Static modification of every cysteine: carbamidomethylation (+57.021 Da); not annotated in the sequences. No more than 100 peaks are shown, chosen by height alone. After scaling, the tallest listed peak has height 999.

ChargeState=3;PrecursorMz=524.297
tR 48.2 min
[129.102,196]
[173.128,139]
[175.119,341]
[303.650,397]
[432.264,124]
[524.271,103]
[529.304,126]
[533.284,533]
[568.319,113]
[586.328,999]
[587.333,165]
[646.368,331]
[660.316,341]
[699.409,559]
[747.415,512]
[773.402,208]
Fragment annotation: 175.119 y1, 529.304 y5, 568.319 y6-H2O, 586.328 y6, 587.333 y6 isotope, 660.316 b6, 699.409 y7, 773.402 b7
Possible identities:
- SEKESVIVLGSGPIR: good, 90%
Molecular formula: C68H119N19O23
Intensity explained: 55%
Backbone bonds with an ion: 6 of 14
From protein: Carbamoyl phosphate synthase large chain (carB, Q8DUP3)
Location: 549-563
Residues whose order the peaks leave open: S1-V6, S11-I14

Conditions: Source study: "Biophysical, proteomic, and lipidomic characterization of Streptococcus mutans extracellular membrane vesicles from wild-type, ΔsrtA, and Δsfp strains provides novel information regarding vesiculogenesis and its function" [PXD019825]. The sample under study is from Streptococcus mutans serotype C. Proteins were cut into peptides with trypsin. Acquisition instrument: Q Exactive HF.